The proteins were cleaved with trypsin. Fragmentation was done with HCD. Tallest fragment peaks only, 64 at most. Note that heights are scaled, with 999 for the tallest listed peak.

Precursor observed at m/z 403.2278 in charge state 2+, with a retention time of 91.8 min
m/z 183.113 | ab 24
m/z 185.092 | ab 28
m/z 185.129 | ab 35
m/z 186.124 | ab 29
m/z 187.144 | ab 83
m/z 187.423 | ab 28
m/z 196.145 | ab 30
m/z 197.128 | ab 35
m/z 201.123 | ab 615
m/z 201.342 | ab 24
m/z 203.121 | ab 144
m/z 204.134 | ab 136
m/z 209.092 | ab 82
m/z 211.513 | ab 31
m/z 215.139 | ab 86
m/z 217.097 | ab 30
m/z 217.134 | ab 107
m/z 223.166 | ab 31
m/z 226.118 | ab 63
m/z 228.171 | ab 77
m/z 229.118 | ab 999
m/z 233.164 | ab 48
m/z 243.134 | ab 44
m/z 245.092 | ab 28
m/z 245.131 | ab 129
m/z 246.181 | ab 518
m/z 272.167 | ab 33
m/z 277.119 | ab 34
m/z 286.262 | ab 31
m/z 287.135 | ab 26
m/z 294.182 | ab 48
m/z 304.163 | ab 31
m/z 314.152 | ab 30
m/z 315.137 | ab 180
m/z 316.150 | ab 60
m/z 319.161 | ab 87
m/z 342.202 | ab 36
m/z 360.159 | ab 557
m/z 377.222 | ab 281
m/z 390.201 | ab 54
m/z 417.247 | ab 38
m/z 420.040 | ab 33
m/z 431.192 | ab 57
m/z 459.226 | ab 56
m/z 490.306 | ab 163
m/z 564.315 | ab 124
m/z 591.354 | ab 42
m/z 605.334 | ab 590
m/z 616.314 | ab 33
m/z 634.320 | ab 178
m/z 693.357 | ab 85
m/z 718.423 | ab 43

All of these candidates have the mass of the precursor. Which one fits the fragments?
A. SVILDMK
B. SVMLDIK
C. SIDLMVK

Answer: C

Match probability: 99%
Ions assigned:
* 183.113 = b2-H2O
* 201.123 = b2
* 228.171 = y2-H2O
* 246.181 = y2
* 316.150 = b3
* 342.202 = internal IDL
* 360.159 = internal DLM
* 377.222 = y3
* 459.226 = internal DLMV
* 490.306 = y4
* 605.334 = y5
* 718.423 = y6